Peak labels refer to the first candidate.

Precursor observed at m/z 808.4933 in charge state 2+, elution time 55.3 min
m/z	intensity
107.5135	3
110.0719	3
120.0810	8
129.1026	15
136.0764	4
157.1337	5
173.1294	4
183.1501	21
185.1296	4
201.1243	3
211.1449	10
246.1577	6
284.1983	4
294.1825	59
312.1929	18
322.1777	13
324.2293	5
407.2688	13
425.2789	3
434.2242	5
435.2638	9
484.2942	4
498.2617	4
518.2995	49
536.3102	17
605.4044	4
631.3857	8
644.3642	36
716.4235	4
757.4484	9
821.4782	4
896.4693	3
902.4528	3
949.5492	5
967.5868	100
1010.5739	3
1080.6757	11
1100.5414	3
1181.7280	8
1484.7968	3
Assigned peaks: 434.2242: y4; 644.3642: y6 +PI; 757.4484: y7 +L; 967.5868: y9 +PI; 484.2942: y9(2+); 1080.6757: y10 +L; 1181.7280: y11 +T; 322.1777: b3 +(-17.03)-QLP; 435.2638: b4 +I; 536.3102: b5 +T; 129.1026: y1-H2O; 518.2995: b5-H2O; 631.3857: b6-H2O; 294.1825: a3; 407.2688: a4; 157.1337: int IA-CO; 183.1501: int LP-CO; 185.1296: int IA; 211.1449: int LP; 312.1929: int PIT; 324.2293: int LPI; 425.2789: int LPIT; 498.2617: int PIASE; 605.4044: int PILPIA
Candidates:
* (-17.03)-QLPITLPILPIASEK | 99%
Modifications: cyclisation to pyroglutamate on the N-terminus
Molecular formula: C77H130N16O21
Theoretical neutral mass: 1614.9596 Da
Share of listed intensity explained: 87%
Bond coverage: 7 of 14
Protein match: ATP synthase gamma chain (atpG, Q72E03)
Protein positions: 182-196
Taxon: Nitratidesulfovibrio vulgaris
Neutral mass: 1614.972 Da
Residues whose order the peaks leave open: Q1-P3, P7-I8, P10-I11, A12-K15

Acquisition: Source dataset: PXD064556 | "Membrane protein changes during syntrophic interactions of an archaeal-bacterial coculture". Organisms in this study: Nitratidesulfovibrio vulgaris str. Hildenborough and Methanococcus maripaludis S2. Recorded for this sample: material: whole cells; medium: CCMA medium, anaerobic, 37 °C; time: stationary phase. The peptides come from proteins digested with trypsin. Mass spectrometer: Orbitrap Exploris 480. Fragmentation method: HCD.